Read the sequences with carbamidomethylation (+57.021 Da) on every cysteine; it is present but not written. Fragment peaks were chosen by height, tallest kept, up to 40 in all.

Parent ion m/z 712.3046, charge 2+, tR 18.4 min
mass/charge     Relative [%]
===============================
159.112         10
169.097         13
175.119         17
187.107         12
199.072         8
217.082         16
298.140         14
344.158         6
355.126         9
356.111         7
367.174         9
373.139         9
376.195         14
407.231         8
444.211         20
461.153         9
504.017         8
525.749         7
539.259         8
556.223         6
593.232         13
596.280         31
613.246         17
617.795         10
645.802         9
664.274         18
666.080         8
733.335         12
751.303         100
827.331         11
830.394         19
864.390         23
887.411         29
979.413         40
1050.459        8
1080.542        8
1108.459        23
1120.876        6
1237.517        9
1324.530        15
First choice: VSEEDISACEER (very strong, 99%)
Elemental formula: C55H90N16O26S
Calculated mass: 1422.5933 Da
Share of listed intensity explained: 54%
Bond coverage: 9 of 11
Observed mass: 1422.595 Da
Residues the ladder does not order: C9-E11
Identified fragments:
- y1, 175.119
- y4, 593.232
- y5, 664.274
- y6, 751.303
- y7, 864.390
- y8, 979.413
- y9, 1108.459
- y11, 1324.530
- b2, 187.107
- b2-H2O, 169.097
- b3-H2O, 298.140
- a2, 159.112
- int. SE-H2O, 199.072
- int. SE, 217.082
- int. SEED, 461.153

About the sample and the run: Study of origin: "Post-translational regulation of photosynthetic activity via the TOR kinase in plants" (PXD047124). The sample comes from Nicotiana benthamiana. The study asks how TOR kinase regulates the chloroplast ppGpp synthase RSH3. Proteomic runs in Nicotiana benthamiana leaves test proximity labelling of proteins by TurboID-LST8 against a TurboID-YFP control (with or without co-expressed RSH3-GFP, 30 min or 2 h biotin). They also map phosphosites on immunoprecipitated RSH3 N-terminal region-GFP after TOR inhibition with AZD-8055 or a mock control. Sample details: material: leaf; treatment: biotin labelling; time: 30 min; extract: streptavidin enrichment of biotinylated proteins. Digested with trypsin. Acquisition: HCD on Q Exactive.